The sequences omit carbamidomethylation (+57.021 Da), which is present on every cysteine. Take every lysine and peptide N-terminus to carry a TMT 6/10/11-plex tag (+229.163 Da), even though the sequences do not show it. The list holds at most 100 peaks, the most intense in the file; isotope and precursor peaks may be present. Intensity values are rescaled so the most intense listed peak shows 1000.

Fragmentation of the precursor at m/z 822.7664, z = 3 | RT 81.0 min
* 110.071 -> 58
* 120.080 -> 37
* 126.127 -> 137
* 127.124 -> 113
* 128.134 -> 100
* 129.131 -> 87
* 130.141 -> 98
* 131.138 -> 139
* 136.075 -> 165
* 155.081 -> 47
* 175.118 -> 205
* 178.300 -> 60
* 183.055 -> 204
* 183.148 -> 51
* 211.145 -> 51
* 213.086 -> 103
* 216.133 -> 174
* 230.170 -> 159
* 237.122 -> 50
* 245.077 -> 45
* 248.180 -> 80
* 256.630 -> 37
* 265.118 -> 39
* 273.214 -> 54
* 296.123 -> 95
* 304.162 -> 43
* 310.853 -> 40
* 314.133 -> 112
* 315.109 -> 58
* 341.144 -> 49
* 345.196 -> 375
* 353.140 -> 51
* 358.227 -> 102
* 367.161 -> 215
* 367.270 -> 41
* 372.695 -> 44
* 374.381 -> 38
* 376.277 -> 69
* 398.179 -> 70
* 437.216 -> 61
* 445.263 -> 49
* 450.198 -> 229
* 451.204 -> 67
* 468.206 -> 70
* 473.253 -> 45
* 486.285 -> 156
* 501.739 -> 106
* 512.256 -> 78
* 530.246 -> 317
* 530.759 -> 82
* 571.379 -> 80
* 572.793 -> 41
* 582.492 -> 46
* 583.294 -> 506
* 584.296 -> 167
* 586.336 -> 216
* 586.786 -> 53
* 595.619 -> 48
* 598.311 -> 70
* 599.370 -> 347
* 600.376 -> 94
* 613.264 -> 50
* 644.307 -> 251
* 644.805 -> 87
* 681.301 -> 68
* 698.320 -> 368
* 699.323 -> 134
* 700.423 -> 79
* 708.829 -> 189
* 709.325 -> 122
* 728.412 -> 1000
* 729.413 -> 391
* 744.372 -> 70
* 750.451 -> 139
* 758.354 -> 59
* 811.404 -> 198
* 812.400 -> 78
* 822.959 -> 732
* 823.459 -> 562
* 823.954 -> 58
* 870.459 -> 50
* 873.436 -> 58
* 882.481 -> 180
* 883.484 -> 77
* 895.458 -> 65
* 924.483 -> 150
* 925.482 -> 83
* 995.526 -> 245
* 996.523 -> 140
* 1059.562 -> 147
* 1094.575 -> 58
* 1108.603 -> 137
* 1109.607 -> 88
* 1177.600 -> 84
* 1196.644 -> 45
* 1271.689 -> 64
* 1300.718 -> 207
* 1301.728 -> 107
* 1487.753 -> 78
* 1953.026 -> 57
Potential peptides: {"QAGIEPGPDTYLALLN(deam)AHAER": "near certain"}
PTMs: deamidation on N16 | Precursor mass error: +0.8 ppm | Explained intensity: 56% | Backbone bonds with an ion: 17 of 20 | Source protein: Leucine-rich PPR motif-containing protein, mitochondrial (Lrpprc, Q6PB66) | Position in protein: 259-279
Peak identities:
y1: 175.118
y2: 304.162
y4: 512.256
y4++: 256.630
y5: 583.294
y6: 698.320
y7: 811.404
y8: 924.483
y9: 995.526
y10: 1108.603
y11: 1271.689
y13: 1487.753
y13++: 744.372
b1: 358.227
b3: 486.285
b4: 599.370
b5: 728.412
b7: 882.481
b9: 1094.575
y6-NH3: 681.301
y6-NH3++: 341.144
b10-H2O: 1177.600
a4: 571.379
a5: 700.423
PG internal: 155.081
PD internal: 213.086
TY-CO internal: 237.122
TY internal: 265.118
PDT-H2O internal: 296.123
PDT internal: 314.133
PGPD internal: 367.161
LN(deam)AH internal: 437.216
PGPDT internal: 468.206
imm(H): 110.071
imm(Y): 136.075
cleaved tag: 230.170
tag reporter: 126.127
tag reporter: 127.124
tag reporter: 128.134
tag reporter: 129.131
tag reporter: 130.141
tag reporter: 131.138
y5 iso1: 584.296
b4 iso1: 600.376
y6 iso1: 699.323
b5 iso1: 729.413
y7 iso1: 812.400
b7 iso1: 883.484
y8 iso1: 925.482
y9 iso1: 996.523
y10 iso1: 1109.607

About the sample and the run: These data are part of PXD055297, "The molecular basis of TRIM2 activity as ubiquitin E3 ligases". The study covers Homo sapiens and Mus musculus. Sample details: method: TMT isobaric labelling, high pH reversed-phase fractionation, nanoLC-MS/MS DDA; fraction: fraction 10. Cleavage enzyme: trypsin. Fragmentation type: HCD.